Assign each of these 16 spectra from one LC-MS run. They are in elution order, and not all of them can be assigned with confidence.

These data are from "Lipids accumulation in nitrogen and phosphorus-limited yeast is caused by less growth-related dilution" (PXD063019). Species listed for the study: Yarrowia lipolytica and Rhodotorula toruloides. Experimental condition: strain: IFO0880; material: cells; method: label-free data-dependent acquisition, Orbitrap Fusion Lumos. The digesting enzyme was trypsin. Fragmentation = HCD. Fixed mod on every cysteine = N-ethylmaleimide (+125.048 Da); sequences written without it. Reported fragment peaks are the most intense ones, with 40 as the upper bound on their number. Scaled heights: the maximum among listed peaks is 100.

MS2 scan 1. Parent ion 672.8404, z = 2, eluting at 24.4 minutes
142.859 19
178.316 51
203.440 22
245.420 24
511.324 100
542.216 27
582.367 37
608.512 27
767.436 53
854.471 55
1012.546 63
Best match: SGSTSASGQAPPLGK
Probability: 90%
Peak identities:
- y5, 511.324
- y6, 582.367
- y8, 767.436
- y9, 854.471
- y11, 1012.546

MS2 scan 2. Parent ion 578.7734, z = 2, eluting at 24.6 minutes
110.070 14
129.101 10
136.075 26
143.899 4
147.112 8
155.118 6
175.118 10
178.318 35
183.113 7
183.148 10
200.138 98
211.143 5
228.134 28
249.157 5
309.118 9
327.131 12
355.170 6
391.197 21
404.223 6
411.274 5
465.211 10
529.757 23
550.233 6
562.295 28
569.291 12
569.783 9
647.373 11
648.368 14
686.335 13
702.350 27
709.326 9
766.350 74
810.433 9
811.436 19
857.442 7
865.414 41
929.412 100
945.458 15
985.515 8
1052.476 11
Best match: NLYGM[Oxidation]GTSAAR
Probability: 99%
Peak identities:
- y1, 175.118
- y4, 404.223
- y6, 562.295
- y7, 709.326
- y7++, 355.170
- y8, 766.350
- y9, 929.412
- y9++, 465.211
- b2, 228.134
- b3, 391.197
- y8-CH4SO, 702.350
- y9-CH4SO, 865.414
- a2, 200.138
- Imm-Y, 136.075

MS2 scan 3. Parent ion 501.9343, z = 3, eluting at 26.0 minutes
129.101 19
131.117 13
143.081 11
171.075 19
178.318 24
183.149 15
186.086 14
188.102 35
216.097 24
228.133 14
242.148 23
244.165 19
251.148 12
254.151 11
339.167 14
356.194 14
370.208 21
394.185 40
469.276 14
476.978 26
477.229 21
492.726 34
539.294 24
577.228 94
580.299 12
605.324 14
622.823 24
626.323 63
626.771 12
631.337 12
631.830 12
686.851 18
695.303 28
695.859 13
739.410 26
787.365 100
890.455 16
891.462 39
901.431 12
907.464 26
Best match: LQQVQGQ[Ammonia-loss]LSASHPK
Probability: 70%
Peak identities:
- y2, 244.165
- y5, 539.294
- y6, 626.323
- y7, 739.410
- y9, 907.464
- y12++, 631.830
- y13++, 695.859
- b2, 242.148
- b3, 370.208
- b4, 469.276
- y1-H2O, 129.101
- y12-H2O++, 622.823
- y13-H2O++, 686.851
- QQV internal, 356.194

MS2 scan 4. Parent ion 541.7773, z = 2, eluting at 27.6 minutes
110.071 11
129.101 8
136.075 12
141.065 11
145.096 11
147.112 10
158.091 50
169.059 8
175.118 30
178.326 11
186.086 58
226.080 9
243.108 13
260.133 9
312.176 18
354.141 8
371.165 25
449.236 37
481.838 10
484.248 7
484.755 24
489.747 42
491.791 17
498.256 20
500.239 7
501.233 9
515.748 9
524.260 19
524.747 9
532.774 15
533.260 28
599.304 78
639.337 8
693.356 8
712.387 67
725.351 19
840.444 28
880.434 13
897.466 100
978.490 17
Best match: NAGQITWHR
Probability: 99%
Peak identities:
- y1, 175.118
- y2, 312.176
- y3, 498.256
- y4, 599.304
- y5, 712.387
- y6, 840.444
- y7, 897.466
- y7++, 449.236
- y8++, 484.755
- b2, 186.086
- b3, 243.108
- b4, 371.165
- b5, 484.248
- y7-NH3, 880.434
- b2-NH3, 169.059
- b3-NH3, 226.080
- b4-NH3, 354.141
- a2, 158.091
- precursor-H2O++, 532.774
- precursor-NH3++, 533.260
- Imm-H, 110.071

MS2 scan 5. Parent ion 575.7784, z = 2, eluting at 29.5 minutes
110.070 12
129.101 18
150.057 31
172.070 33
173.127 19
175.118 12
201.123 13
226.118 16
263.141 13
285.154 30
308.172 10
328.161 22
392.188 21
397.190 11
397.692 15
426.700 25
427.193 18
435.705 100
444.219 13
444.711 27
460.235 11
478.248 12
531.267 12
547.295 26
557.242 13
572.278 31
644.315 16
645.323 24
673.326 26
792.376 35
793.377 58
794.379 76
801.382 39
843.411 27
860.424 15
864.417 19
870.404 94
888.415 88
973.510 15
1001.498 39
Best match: RATDQTQSIM
Probability: 99%
Peak identities:
- y1, 150.057
- y2, 263.141
- b4, 444.219
- b5, 572.278
- b6, 673.326
- b7, 801.382
- b8, 888.415
- b8++, 444.711
- b9, 1001.498
- b4-NH3, 427.193
- b6-H2O++, 328.161
- b7-H2O++, 392.188
- b8-H2O, 870.404
- b8-H2O++, 435.705
- a8, 860.424
- a9, 973.510
- SI-CO internal, 173.127
- SI internal, 201.123

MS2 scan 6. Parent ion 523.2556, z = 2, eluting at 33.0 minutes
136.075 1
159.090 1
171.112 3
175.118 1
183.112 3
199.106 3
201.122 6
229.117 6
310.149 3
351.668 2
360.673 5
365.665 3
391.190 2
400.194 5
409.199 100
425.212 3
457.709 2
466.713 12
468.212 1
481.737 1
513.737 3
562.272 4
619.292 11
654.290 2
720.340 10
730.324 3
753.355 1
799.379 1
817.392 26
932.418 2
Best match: LDPTGHYSR
Probability: 99%
Peak identities:
- y1, 175.118
- y3, 425.212
- y4, 562.272
- y5, 619.292
- y5++, 310.149
- y6, 720.340
- y6++, 360.673
- y7, 817.392
- y7++, 409.199
- y8, 932.418
- y8++, 466.713
- b2, 229.117
- y6-H2O++, 351.668
- y7-H2O, 799.379
- y7-H2O++, 400.194
- y8-H2O++, 457.709
- a2, 201.122
- PT-CO internal, 171.112
- PT internal, 199.106
- Imm-Y, 136.075

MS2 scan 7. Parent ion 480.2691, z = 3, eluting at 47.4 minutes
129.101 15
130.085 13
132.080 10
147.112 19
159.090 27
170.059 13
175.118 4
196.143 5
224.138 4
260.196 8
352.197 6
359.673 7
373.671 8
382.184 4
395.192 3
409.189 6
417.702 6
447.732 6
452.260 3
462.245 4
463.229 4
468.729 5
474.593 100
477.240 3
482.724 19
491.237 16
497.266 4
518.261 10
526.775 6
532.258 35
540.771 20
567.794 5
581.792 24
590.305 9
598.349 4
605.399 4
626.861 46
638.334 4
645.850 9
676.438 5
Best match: WGERPHAFVVLK
Probability: 99%
Peak identities:
- y1, 147.112
- y2, 260.196
- y5, 605.399
- y6, 676.438
- y10++, 598.349
- y11++, 626.861
- b6++, 382.184
- b7++, 417.702
- b8++, 491.237
- b9++, 540.771
- b10++, 590.305
- y1-H2O, 129.101
- y1-NH3, 130.085
- b6-NH3++, 373.671
- b7-NH3++, 409.189
- b8-NH3++, 482.724
- b9-NH3++, 532.258
- b10-NH3++, 581.792
- b11-NH3++, 638.334
- precursor-NH3+++, 474.593
- Imm-W, 159.090

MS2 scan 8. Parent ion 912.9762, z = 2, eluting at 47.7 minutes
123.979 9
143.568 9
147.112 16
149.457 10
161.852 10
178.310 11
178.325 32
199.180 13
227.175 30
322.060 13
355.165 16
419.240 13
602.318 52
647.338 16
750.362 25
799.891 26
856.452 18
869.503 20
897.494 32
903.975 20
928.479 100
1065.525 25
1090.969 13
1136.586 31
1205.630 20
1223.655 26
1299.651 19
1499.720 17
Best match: ILVAEYAHPTQPGEATK
Probability: 99%
Peak identities:
- y1, 147.112
- y6, 602.318
- y9, 928.479
- y10, 1065.525
- y11, 1136.586
- y12, 1299.651
- y14, 1499.720
- y14++, 750.362
- y15++, 799.891
- y16++, 856.452
- b2, 227.175
- b8, 897.494
- b11, 1223.655
- b11-H2O, 1205.630
- a2, 199.180
- precursor-H2O++, 903.975
- PGEA internal, 355.165

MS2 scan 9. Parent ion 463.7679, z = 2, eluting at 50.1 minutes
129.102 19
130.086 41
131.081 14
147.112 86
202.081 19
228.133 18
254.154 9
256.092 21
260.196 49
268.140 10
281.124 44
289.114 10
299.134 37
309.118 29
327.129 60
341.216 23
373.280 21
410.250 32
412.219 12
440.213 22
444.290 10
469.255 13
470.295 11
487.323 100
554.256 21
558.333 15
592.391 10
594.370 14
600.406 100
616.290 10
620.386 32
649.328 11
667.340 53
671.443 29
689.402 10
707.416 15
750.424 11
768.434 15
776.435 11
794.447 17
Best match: [Glu->pyro-Glu]-EGSALNLIK
Probability: 75%
Peak identities:
- y1, 147.112
- y2, 260.196
- y3, 373.280
- y4, 487.323
- y5, 600.406
- y6, 671.443
- b3, 256.092
- b4, 327.129
- b5, 440.213
- b6, 554.256
- b7, 667.340
- y1-H2O, 129.102
- y1-NH3, 130.086
- y4-NH3, 470.295
- b4-H2O, 309.118
- b7-H2O, 649.328
- a4, 299.134
- a5, 412.219
- LN internal, 228.133
- LNL internal, 341.216

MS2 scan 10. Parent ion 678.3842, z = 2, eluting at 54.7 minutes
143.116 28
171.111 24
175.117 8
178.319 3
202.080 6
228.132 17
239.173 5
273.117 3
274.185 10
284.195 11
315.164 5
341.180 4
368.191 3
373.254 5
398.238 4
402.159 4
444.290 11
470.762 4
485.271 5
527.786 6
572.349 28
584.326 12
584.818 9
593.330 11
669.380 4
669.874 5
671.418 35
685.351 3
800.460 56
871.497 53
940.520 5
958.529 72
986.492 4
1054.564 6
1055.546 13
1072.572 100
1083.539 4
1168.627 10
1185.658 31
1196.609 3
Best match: AVINSAEVQAVVR
Probability: 99%
Peak identities:
- y1, 175.117
- y2, 274.185
- y3, 373.254
- y4, 444.290
- y5, 572.349
- y6, 671.418
- y7, 800.460
- y8, 871.497
- y9, 958.529
- y10, 1072.572
- y11, 1185.658
- y11++, 593.330
- b2, 171.111
- b3, 284.195
- b4, 398.238
- b5, 485.271
- b7, 685.351
- y9-H2O, 940.520
- y9-H2O++, 470.762
- y10-H2O, 1054.564
- y10-NH3, 1055.546
- y10-H2O++, 527.786
- y11-NH3, 1168.627
- y11-H2O++, 584.326
- y11-NH3++, 584.818
- a2, 143.116
- precursor-H2O++, 669.380
- precursor-NH3++, 669.874
- NS internal, 202.080
- IN internal, 228.132
- NSA internal, 273.117
- INS internal, 315.164
- NSAE internal, 402.159

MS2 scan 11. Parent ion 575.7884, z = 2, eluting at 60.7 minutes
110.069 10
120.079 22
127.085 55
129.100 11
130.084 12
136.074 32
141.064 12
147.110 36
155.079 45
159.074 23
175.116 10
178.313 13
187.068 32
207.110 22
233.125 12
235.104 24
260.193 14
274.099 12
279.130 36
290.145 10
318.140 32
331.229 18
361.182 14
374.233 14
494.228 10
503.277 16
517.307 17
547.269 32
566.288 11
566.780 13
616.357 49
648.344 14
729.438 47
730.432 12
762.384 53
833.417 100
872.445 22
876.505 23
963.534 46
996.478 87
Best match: GPYANMWALK
Probability: 99%
Peak identities:
- y1, 147.110
- y2, 260.193
- y3, 331.229
- y4, 517.307
- y5, 648.344
- y6, 762.384
- y7, 833.417
- y8, 996.478
- y9++, 547.269
- b2, 155.079
- b3, 318.140
- y1-H2O, 129.100
- y1-NH3, 130.084
- a2, 127.085
- a3, 290.145
- precursor-H2O++, 566.780
- YA-CO internal, 207.110
- YA internal, 235.104
- Imm-Y, 136.074

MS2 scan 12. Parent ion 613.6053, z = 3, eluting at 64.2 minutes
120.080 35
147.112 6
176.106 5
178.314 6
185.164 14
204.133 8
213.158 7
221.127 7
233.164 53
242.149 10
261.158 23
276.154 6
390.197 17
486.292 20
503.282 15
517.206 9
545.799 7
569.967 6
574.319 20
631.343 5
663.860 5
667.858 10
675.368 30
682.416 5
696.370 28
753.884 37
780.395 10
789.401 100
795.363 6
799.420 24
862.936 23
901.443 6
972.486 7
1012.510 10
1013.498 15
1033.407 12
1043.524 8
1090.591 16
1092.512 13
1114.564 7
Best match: IRIYEMDCDANENK
Probability: 40%
Peak identities:
- y1, 147.112
- y2, 261.158
- y3, 390.197
- y8, 1033.407
- y8++, 517.206
- b6-NH3, 789.401

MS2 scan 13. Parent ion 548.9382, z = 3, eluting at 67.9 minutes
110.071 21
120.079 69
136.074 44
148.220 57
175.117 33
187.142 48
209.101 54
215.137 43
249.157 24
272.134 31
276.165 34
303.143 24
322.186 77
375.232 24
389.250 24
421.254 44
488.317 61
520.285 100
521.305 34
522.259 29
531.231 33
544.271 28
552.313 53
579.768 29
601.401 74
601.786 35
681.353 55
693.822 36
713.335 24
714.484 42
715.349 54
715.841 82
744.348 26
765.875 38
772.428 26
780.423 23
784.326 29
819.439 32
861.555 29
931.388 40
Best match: LTVEDPVSVEYITR with an aluminium ion in place of three protons (+23.958 Da); the site is not settled
Probability: 90%
Peak identities:
- y1, 175.117
- y2, 276.165
- y3, 389.250
- y4, 552.313
- y5, 681.353
- y6, 780.423
- y10++, 601.786
- y12++, 715.841
- b2, 215.137
- a2, 187.142
- Imm-Y, 136.074

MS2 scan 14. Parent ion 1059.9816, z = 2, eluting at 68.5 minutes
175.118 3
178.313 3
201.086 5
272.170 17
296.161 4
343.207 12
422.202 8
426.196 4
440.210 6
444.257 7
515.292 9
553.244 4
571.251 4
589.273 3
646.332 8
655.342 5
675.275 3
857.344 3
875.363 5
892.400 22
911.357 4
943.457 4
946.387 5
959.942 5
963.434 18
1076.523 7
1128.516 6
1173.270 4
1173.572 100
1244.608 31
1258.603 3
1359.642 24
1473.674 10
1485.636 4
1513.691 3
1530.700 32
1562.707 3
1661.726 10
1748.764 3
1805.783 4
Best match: EALGSMGNDAP[Oxidation]LACMATAPR with an M+2 precursor
Probability: 50%
Other candidates: EALGSMGNDAPLACM[Oxidation]ATAPR with an M+2 precursor (confidence 45%)
Localization is not certain.
Peak identities for the leading candidate:
- y1, 175.118
- y2, 272.170
- y3, 343.207
- y4, 444.257
- y5, 515.292
- y6, 646.332
- b2, 201.086
- b6, 589.273
- b9, 875.363
- b10, 946.387
- b3-H2O, 296.161
- b5-H2O, 440.210
- b6-H2O, 571.251
- b9-H2O, 857.344

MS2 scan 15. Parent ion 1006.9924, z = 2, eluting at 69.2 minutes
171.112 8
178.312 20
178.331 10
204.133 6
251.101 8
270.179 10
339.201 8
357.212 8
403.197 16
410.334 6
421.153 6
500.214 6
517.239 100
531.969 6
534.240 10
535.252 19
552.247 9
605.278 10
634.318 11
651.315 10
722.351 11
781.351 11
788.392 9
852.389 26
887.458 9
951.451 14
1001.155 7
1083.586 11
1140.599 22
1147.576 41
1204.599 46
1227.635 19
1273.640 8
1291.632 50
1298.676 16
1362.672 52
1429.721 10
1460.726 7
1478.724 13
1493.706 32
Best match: GLVSYMASGPVVAM[Oxidation]VW[Oxidation]EGK
Probability: 75%
Peak identities:
- y2, 204.133
- y4, 535.252
- y5, 634.318
- y6, 781.351
- y7, 852.389
- y8, 951.451
- y10, 1147.576
- y11, 1204.599
- y12, 1291.632
- y13, 1362.672
- y14, 1493.706
- b2, 171.112
- b3, 270.179
- b4, 357.212
- b6, 651.315
- b7, 722.351
- b15, 1478.724
- y4-H2O, 517.239
- y7-CH4SO, 788.392
- y8-CH4SO, 887.458
- y11-CH4SO, 1140.599
- y12-CH4SO, 1227.635
- y13-CH4SO, 1298.676
- b4-H2O, 339.201
- b15-H2O, 1460.726
- SY internal, 251.101

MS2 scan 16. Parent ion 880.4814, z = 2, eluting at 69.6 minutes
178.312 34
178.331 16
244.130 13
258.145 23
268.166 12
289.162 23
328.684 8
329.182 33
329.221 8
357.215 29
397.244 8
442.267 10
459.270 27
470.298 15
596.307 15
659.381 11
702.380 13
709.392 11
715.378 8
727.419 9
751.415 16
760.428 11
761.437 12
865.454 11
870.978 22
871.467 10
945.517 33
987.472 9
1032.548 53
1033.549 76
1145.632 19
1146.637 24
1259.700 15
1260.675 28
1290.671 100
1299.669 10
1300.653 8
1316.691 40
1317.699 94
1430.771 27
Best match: SGLALGNLSGQTSIGLGGR with an M+2 precursor
Probability: 98%
Peak identities:
- y3, 289.162
- y5, 459.270
- y7, 659.381
- y8, 760.428
- y10, 945.517
- y11, 1032.548
- y12, 1145.632
- y14, 1316.691
- b3, 258.145
- b4, 329.182
- b5, 442.267
- b14, 1299.669
- y9-NH3, 871.467
- b7-NH3, 596.307
- b8-NH3, 709.392
- precursor-NH3++, 870.978
- y8 M+1, 761.437
- y11 M+1, 1033.549
- y12 M+1, 1146.637
- y14 M+1, 1317.699